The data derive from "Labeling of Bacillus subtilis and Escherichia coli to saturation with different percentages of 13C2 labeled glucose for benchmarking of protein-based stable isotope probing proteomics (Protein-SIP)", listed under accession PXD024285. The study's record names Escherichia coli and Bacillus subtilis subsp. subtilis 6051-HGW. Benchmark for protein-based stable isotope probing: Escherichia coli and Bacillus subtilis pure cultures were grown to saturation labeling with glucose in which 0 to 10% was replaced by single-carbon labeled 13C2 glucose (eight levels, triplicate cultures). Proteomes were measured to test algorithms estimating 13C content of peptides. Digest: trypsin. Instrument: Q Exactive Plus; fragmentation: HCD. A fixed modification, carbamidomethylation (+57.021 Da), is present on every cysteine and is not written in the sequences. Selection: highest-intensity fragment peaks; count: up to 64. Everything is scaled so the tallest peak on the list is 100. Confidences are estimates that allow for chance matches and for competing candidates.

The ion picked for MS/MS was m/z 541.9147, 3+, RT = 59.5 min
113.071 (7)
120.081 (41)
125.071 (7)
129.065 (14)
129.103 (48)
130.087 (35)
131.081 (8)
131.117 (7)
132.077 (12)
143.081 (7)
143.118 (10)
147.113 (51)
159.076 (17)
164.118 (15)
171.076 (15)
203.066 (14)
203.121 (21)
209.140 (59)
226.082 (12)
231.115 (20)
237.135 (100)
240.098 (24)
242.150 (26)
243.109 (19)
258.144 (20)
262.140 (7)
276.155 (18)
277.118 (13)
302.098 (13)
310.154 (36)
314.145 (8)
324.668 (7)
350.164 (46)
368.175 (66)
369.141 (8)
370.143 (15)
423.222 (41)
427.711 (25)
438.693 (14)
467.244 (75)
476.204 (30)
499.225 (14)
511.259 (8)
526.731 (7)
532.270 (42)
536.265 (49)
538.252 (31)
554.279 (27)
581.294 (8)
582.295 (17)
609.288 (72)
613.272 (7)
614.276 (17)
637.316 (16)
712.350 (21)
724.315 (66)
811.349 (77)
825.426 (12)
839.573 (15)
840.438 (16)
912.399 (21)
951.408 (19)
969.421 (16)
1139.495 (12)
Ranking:
1. HVMVSTGTSDADFEK: 0.99
Elemental formula: C68H106N18O26S
Theoretical neutral mass: 1622.7246 Da
Mass error: -1.5 ppm
Backbone bonds with an ion: 13 of 14
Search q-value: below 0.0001
Organism: Escherichia coli
Precursor neutral mass: 1622.722 Da
Fragment ions:
- 120.081: imm F
- 129.103: y1-H2O
- 130.087: y1-NH3
- 131.081: int. TG-CO
- 147.113: y1
- 159.076: int. TG
- 203.066: int. SD
- 203.121: int. VM-CO
- 209.140: a2
- 231.115: int. VM
- 237.135: b2
- 258.144: y2-H2O
- 276.155: y2
- 277.118: int. FE
- 302.098: int. DAD
- 350.164: b3-H2O
- 368.175: b3
- 423.222: y3
- 467.244: b4
- 476.204: y9-H2O++
- 499.225: b10-H2O++
- 526.731: y10-H2O++
- 536.265: b5-H2O
- 538.252: y4
- 554.279: b5
- 609.288: y5
- 637.316: b6-H2O
- 712.350: b7
- 724.315: y6
- 811.349: y7
- 912.399: y8
- 951.408: y9-H2O
- 969.421: y9
- 1139.495: y11-H2O